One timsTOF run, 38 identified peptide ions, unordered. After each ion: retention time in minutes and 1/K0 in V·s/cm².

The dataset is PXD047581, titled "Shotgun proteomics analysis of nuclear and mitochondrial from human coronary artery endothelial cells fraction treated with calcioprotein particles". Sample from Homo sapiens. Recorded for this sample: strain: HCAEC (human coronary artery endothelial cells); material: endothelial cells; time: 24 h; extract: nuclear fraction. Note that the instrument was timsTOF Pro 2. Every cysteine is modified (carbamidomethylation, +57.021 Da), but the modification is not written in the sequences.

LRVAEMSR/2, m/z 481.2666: 10.4 min, 1/K0 0.854
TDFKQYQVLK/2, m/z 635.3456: 19.5 min, 1/K0 0.959
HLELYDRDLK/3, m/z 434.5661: 15.8 min, 1/K0 0.759
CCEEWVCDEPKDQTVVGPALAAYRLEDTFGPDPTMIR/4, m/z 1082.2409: 47.7 min, 1/K0 0.970
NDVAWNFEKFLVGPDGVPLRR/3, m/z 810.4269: 46.2 min, 1/K0 1.012
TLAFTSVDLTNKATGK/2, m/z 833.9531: 28.4 min, 1/K0 1.150
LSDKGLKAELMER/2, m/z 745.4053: 17.7 min, 1/K0 1.074
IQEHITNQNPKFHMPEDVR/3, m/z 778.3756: 31.1 min, 1/K0 0.983
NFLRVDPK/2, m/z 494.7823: 15.1 min, 1/K0 0.844
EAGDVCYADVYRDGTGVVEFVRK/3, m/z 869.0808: 35.9 min, 1/K0 1.072
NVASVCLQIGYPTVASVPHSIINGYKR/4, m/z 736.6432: 41.9 min, 1/K0 0.986
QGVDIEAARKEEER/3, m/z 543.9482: 11.1 min, 1/K0 0.814
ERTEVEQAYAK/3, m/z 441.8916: 18.5 min, 1/K0 0.732
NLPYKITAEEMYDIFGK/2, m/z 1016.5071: 45.5 min, 1/K0 1.190
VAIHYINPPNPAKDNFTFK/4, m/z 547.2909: 31.5 min, 1/K0 0.883
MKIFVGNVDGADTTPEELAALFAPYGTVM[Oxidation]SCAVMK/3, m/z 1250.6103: 52.3 min, 1/K0 1.134
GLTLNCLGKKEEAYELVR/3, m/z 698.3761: 28.9 min, 1/K0 0.951
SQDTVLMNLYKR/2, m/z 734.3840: 26.4 min, 1/K0 1.055
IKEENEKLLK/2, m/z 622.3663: 8.8 min, 1/K0 0.944
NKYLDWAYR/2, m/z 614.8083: 23.4 min, 1/K0 0.936
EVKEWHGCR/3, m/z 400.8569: 7.7 min, 1/K0 0.709
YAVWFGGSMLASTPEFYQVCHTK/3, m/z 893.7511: 47.1 min, 1/K0 1.062
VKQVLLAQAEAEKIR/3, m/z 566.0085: 19.9 min, 1/K0 0.871
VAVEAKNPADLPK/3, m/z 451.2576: 15.3 min, 1/K0 0.788
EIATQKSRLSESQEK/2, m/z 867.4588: 50.6 min, 1/K0 1.099
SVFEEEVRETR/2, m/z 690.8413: 15.8 min, 1/K0 0.986
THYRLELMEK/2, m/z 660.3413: 15.7 min, 1/K0 0.967
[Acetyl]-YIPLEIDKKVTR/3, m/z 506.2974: 18.1 min, 1/K0 0.795
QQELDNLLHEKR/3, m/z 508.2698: 17.6 min, 1/K0 0.782
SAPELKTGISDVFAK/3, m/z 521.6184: 29.3 min, 1/K0 0.851
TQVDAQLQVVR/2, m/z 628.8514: 21.3 min, 1/K0 0.929
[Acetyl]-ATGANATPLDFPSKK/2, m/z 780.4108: 26.7 min, 1/K0 1.068
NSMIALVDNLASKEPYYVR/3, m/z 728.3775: 45.2 min, 1/K0 0.981
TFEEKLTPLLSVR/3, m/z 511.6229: 36.0 min, 1/K0 0.795
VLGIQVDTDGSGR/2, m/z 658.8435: 25.2 min, 1/K0 0.924
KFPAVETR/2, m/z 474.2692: 11.2 min, 1/K0 0.814
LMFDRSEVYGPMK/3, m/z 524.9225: 28.2 min, 1/K0 0.790
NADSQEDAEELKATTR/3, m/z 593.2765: 11.3 min, 1/K0 0.841